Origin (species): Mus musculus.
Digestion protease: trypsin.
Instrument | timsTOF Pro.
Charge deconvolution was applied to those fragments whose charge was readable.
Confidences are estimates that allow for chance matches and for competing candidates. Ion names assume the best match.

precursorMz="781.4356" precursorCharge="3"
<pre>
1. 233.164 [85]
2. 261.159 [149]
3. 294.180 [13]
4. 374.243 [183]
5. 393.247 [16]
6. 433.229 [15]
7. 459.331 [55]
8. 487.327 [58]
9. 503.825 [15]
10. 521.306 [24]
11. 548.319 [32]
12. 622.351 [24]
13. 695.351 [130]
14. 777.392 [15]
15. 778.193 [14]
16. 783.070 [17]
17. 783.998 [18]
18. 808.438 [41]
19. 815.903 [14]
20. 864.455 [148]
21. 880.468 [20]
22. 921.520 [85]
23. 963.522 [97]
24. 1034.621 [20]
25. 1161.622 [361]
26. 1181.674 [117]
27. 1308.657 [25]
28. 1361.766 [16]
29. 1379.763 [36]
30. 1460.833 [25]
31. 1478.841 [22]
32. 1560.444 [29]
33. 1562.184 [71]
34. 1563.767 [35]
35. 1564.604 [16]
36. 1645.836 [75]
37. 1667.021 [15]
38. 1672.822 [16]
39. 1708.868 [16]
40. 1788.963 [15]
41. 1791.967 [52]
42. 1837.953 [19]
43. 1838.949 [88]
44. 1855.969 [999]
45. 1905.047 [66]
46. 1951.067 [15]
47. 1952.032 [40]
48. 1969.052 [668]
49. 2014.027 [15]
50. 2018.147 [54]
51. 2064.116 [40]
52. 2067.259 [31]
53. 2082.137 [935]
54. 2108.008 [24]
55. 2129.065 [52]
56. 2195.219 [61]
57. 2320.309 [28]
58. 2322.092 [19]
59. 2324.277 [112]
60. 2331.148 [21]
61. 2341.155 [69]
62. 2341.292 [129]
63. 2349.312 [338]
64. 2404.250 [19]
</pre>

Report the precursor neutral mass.
Multiplying (m/z − 1.00728) by 3 gives a neutral mass of 2341.285 Da.

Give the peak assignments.
294.180 is y2, 393.247 is y3, 521.306 is y4, 622.351 is y5, 864.455 is y7, 963.522 is y8, 1161.622 is y10, 1308.657 is y11, 1645.836 is y14, 1855.969 is y16, 1969.052 is y17, 2082.137 is y18, 2195.219 is y19, 261.159 is b2, 374.243 is b3, 487.327 is b4, 1181.674 is b10, 1379.763 is b12, 1478.841 is b13, 1791.967 is y16-CH4SO, 1837.953 is y16-H2O, 1838.949 is y16-NH3, 1905.047 is y17-CH4SO, 1952.032 is y17-NH3, 2018.147 is y18-CH4SO, 2064.116 is y18-H2O, 1361.766 is b12-H2O, 1460.833 is b13-H2O, 233.164 is a2, 459.331 is a4, 548.319 is int PLHSL, 695.351 is int PLHSLM(+15.99)

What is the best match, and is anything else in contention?
FLIIPLHSLM(+15.99)PTVNQTQVFK [99%]

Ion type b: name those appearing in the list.
b2, b3, b4, b10, b12 and b13.